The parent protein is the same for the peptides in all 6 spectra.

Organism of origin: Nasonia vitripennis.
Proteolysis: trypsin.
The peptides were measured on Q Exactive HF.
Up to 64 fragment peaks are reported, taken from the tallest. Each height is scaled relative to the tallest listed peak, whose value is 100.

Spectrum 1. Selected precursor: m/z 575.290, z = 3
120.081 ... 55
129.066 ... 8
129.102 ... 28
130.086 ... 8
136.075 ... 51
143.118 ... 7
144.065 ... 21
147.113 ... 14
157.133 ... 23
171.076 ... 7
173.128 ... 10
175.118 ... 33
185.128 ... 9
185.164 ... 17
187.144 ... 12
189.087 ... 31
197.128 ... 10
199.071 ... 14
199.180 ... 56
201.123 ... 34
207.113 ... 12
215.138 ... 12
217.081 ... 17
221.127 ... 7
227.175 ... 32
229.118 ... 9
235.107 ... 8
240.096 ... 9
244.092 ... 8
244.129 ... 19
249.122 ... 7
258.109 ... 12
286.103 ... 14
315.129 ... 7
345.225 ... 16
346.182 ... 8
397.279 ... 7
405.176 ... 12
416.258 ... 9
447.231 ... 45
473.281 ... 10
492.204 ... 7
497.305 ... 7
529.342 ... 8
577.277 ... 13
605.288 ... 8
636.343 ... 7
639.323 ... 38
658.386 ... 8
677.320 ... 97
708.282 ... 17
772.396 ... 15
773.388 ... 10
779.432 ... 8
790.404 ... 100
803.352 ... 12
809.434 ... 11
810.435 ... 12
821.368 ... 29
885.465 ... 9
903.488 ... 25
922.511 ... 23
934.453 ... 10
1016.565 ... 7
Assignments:
imm. F 120.081
y1 175.118
int. LT-28 187.144
a2 189.087
int. LT-18 197.128
b2-18 199.071
int. LI-28 199.180
int. SF-28 207.113
int. LT 215.138
b2 217.081
int. LI 227.175
int. SF 235.107
int. EQ-18 240.096
int. EQ 258.109
b3-18 286.103
y3 346.182
int. FEQ 405.176
y4 447.231
int. SFEQ 492.204
y6 677.320
b6 708.282
y7-18 772.396
y7 790.404
b7-18 803.352
b7 821.368
y8 903.488
b8 934.453
y9 1016.565
Proposed peptide: DTSFEQLILTETNGR
Conf.: high

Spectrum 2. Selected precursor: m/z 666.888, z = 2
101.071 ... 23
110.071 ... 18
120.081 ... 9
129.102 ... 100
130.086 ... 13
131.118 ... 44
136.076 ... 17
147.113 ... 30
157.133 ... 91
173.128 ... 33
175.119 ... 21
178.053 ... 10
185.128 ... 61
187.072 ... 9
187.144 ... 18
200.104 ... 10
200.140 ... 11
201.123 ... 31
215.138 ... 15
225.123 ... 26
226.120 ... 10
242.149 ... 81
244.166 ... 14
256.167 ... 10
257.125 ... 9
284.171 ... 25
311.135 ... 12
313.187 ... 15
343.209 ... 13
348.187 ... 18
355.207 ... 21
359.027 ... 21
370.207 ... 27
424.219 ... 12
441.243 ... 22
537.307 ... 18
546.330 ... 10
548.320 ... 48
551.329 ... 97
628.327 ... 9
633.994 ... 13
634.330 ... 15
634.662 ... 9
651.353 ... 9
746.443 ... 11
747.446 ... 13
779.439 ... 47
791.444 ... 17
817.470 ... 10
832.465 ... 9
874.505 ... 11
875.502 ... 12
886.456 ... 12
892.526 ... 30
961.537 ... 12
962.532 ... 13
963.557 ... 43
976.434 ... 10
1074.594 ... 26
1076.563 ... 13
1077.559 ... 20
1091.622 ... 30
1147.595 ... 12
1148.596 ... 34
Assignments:
imm. Q 101.071
imm. H 110.071
y1-18 129.102
y1-17 130.086
y1 147.113
b2-17 225.123
b2 242.149
y2 284.171
int. QAI 313.187
y3 355.207
b3 370.207
b4-17 424.219
b4 441.243
b5-17 537.307
y5 551.329
y7 779.439
y8-18 874.505
y8-17 875.502
y8 892.526
b9-17 961.537
b9-17+i 962.532
y9 963.557
y10-17 1074.594
y10 1091.622
Proposed peptide: LQQAIIDPVAHK
Conf.: high
Probably co-isolated: AIADSGATVVVSGGK (2+, m/z 666.36): b2 185.128, b3 256.167, y4 348.187, y8 746.443, y12 1076.563, y13 1147.595

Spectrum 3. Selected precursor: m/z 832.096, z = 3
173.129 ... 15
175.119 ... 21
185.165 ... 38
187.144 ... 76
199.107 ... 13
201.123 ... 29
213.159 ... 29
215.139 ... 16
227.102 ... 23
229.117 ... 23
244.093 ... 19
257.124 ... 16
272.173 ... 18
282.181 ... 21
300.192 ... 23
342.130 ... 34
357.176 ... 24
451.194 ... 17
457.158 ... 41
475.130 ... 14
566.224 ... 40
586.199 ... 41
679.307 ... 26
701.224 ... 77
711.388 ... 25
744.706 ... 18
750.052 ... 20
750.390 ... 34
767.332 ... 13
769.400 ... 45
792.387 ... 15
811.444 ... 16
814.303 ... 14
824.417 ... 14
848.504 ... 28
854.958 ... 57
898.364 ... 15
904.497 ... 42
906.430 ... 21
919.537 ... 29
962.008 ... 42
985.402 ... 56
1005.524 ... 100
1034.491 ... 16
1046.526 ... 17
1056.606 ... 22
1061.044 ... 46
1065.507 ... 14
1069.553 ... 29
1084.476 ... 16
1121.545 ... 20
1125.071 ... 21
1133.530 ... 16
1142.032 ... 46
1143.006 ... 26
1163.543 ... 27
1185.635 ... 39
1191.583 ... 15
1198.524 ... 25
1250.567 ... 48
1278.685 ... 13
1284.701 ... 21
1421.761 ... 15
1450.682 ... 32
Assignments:
y1 175.119
a2 201.123
b2 229.117
b3 357.176
y12^2 711.388
y14^2 811.444
y7 848.504
y15^2 854.958
y16^2 904.497
y8 919.537
y17^2 962.008
y18^2 1005.524
y9 1056.606
y19-17^2 1061.044
y19^2 1069.553
y20-17^2 1125.071
y10 1185.635
y11 1284.701
y12 1421.761
Proposed peptide: LDQQSDVSSLHVEHAYINALVR
Conf.: high
Probably co-isolated: LVSLSEQNLIDC[+57.0215]SGK (2+, m/z 831.92): b2 213.159, b3 300.192, y4 451.194, y5 566.224, y6 679.307, y7 792.387, y8 906.430, y9 1034.491, y10 1163.543, y11 1250.567, y13 1450.682

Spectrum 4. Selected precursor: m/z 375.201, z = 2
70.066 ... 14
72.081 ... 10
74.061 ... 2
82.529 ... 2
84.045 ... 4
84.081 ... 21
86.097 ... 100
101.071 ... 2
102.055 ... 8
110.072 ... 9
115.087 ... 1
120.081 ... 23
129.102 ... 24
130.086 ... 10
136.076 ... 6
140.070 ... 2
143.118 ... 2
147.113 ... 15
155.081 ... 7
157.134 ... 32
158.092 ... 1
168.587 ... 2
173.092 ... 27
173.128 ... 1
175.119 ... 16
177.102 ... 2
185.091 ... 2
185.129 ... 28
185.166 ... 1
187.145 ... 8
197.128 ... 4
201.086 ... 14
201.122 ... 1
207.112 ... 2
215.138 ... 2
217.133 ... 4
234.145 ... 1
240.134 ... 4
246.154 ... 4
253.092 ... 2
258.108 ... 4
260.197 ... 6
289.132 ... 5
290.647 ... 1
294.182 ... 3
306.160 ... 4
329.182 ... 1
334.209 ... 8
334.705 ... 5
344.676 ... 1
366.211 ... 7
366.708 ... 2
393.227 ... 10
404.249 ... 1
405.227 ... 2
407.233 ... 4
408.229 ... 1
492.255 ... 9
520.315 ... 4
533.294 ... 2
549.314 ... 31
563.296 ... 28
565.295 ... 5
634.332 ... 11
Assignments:
imm. V 72.081
imm. E-18 84.045
imm. E 102.055
imm. F 120.081
y1-17 158.092
a2 173.092
y1 175.119
b2 201.086
y2 246.154
b3 258.108
y3 393.227
y5 549.314
Proposed peptide: AEGVFAR
Conf.: high

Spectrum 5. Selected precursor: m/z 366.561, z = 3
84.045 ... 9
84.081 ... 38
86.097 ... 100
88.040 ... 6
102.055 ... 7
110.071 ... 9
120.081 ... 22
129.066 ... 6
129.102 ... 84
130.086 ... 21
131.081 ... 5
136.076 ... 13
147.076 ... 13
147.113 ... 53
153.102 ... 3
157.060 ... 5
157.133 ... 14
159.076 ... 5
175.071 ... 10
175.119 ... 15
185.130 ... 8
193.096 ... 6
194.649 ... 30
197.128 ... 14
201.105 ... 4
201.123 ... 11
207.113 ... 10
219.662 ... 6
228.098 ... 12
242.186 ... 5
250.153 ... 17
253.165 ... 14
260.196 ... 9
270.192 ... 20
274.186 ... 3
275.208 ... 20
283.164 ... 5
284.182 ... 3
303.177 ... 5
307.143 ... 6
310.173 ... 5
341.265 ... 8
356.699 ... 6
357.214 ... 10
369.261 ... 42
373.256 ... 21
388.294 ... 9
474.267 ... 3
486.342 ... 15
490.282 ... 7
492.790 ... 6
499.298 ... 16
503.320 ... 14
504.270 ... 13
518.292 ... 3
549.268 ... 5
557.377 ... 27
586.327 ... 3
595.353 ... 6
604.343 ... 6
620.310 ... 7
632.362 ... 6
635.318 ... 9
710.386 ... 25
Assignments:
imm. E-18 84.045
imm. K-17 84.081
imm. L/I 86.097
imm. D 88.040
imm. E 102.055
y1-18 129.102
y1-17 130.086
y1 147.113
y3^2 194.649
int. VP 197.128
int. IK 242.186
b2-17 253.165
b2 270.192
y2 275.208
a3 341.265
y6-17^2 356.699
int. DIK 357.214
b3 369.261
y3 388.294
y8^2 492.790
y4 503.320
b5 595.353
y5 632.362
b6 710.386
Proposed peptide: IRVPEDIKK
Conf.: high

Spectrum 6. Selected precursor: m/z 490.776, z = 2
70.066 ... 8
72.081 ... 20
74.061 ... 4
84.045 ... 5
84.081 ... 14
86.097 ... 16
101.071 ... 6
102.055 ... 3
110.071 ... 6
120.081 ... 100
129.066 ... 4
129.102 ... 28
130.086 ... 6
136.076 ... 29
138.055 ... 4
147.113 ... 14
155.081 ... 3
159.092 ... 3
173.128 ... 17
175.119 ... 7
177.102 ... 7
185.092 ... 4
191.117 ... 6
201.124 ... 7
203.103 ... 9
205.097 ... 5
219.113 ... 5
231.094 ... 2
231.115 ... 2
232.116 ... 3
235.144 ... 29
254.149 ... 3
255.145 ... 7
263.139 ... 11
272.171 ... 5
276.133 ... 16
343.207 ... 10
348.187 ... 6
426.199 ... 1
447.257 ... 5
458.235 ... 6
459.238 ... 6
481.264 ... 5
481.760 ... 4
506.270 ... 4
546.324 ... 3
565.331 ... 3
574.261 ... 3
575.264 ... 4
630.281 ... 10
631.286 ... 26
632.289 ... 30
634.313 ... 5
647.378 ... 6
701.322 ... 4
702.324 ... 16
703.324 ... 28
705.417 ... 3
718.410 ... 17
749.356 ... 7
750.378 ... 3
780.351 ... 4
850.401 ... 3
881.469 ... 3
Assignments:
imm. V 72.081
imm. T 74.061
imm. K-17 84.081
y1-18 129.102
y1-17 130.086
imm. Y 136.076
y1 147.113
a2 235.144
b2 263.139
y3 348.187
y4 447.257
y5 546.324
y6 647.378
y7 718.410
y8 881.469
Proposed peptide: VYATVVNSK
Conf.: high

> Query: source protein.
Fatty acid synthase (100121447, A0A7M7GC03).